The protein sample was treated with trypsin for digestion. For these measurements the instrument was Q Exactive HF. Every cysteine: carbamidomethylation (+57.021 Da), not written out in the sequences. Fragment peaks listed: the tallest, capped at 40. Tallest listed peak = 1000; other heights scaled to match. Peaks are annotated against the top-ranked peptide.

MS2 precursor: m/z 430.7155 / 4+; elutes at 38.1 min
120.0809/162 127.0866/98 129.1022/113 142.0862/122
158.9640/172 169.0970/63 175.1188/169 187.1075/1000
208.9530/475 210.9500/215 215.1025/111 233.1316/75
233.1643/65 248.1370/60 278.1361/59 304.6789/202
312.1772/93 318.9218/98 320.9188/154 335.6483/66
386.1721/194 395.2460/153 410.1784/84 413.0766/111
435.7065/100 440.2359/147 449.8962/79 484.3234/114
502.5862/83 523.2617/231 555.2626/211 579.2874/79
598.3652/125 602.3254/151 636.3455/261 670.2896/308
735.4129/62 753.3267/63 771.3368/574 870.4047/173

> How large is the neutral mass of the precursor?
The expression (m/z − 1.00728) × 4 evaluates to 1718.833 Da.

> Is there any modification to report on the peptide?
None.

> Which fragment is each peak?
175.1188	y1 +R
312.1772	y2 +H
440.2359	y3 +Q
555.2626	y4 +D
278.1361	y4(2+)
670.2896	y5 +D
335.6483	y5(2+)
771.3368	y6 +T
386.1721	y6(2+)
870.4047	y7 +V
435.7065	y7(2+)
449.8962	y11(3+)
502.5862	y13(3+) +TG
215.1025	b2 +DV
753.3267	y6-18
187.1075	a2
410.1784	internal TGHN

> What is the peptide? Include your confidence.
DVTGHNLLVTDDQHR
Estimated probability: 0.99